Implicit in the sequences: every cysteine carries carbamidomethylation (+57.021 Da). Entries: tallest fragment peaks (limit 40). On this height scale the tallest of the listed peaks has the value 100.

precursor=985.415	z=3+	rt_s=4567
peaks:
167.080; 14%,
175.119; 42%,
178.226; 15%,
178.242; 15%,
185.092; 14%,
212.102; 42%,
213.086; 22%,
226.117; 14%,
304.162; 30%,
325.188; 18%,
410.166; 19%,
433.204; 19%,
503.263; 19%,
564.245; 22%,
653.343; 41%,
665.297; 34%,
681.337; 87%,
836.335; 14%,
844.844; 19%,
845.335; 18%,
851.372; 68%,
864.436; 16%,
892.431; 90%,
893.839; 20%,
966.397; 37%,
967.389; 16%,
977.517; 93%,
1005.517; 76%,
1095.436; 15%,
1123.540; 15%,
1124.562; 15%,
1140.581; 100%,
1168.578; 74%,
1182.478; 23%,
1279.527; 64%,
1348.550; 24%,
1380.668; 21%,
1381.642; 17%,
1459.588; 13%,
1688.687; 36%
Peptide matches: {"RYTPYPNLYPDQS(+79.97)PSEDWTMEER": "99%"}
Formula: C127H181N32O46PS
Share of listed intensity explained: 87%
Bonds covered: 15 of 22
Fragment matches:
167.080  int PS-H2O
175.119  y1
185.092  int PS
212.102  int PN
213.086  int PD
304.162  y2
325.188  int PNL
433.204  y3
503.263  b8^2
564.245  y4
653.343  a5
665.297  y5
681.337  b5
844.844  y14-H3PO4^2
851.372  y6
864.436  a7
892.431  b7
893.839  y14^2
966.397  y7
977.517  a8
1005.517  b8
1095.436  y8
1140.581  a9
1168.578  b9
1182.478  y9
1279.527  y10
1348.550  y11-H3PO4
1380.668  b11
1688.687  y14-H3PO4

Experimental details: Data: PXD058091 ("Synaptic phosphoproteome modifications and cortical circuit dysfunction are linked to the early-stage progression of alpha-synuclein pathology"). The sample originates from Mus musculus. Recorded for this sample: strain: C57; material: sensorimotor cortex homogenate; treatment: alpha-synuclein preformed fibrils; time: 3 months post-injection; extract: phosphopeptide enrichment (PolyMAC). Digestion enzyme: trypsin. Acquisition: HCD on Orbitrap Fusion Lumos.